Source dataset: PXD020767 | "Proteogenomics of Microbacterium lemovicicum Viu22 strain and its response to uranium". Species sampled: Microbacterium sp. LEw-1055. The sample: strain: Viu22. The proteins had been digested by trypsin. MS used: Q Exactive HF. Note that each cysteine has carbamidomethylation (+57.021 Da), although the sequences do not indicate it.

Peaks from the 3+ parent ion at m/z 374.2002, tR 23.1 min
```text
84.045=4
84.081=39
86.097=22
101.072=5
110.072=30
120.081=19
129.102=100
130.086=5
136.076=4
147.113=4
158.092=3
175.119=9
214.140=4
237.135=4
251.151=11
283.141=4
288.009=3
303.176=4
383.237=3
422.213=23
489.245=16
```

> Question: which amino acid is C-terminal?
It is arginine (R).

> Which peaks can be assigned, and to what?
175.12 y1 +R, 303.18 y2 +Q, 489.25 y4 +GE, 251.15 b2 +HL, 422.21 b4 +GN, 158.09 y1-NH3, 84.05 imm(E-H2O), 86.10 imm(L/I), 101.07 imm(Q), 110.07 imm(H)

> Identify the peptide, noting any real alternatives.
HLGNPLGEQR (99%)

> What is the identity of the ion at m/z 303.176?
m/z 303.176 corresponds to y2, i.e. the last 2 residues (QR), charge 1+.

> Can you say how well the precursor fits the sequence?
Error in ppm: +0.2 (calculated m/z 374.2001).

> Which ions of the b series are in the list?
b2 and b4.

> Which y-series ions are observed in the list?
y1, y2 and y4.